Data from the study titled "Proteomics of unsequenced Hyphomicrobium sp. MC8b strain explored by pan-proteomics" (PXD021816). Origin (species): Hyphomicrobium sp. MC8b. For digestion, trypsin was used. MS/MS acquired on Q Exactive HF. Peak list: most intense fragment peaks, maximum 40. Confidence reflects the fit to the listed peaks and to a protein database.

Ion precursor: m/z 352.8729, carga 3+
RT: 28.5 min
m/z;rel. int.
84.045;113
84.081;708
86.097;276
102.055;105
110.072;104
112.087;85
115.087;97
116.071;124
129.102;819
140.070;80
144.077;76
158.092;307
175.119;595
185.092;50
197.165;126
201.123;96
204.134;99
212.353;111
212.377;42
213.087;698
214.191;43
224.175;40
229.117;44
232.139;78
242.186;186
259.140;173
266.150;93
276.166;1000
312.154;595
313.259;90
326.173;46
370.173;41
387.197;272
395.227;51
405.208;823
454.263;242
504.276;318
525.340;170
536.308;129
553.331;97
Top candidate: KLPDVVETR [0.99]
Precursor mass error: -0.6 ppm | Explained intensity: 78% | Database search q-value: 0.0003 | Residues the ladder does not order: K1-L2, P3-D4
Fragment ions: y(1) +R = 175.119; y(2) +T = 276.166; y(3) +E = 405.208; y(4) +V = 504.276; b(2) +KL = 242.186; b(4) +PD = 454.263; b(5) +V = 553.331; y(1)-NH3 = 158.092; y(2)-NH3 = 259.140; y(3)-H2O = 387.197; b(2)-H2O = 224.175; b(5)-NH3 = 536.308; a(2) = 214.191; a(5) = 525.340; internal-PD-CO = 185.092; internal-VE-CO = 201.123; internal-PD = 213.087; internal-VE = 229.117; internal-PDV = 312.154; internal-LPD = 326.173; immonium E-H2O = 84.045; immonium K-NH3 = 84.081; immonium L/I = 86.097; immonium E = 102.055; immonium R-NH3 = 112.087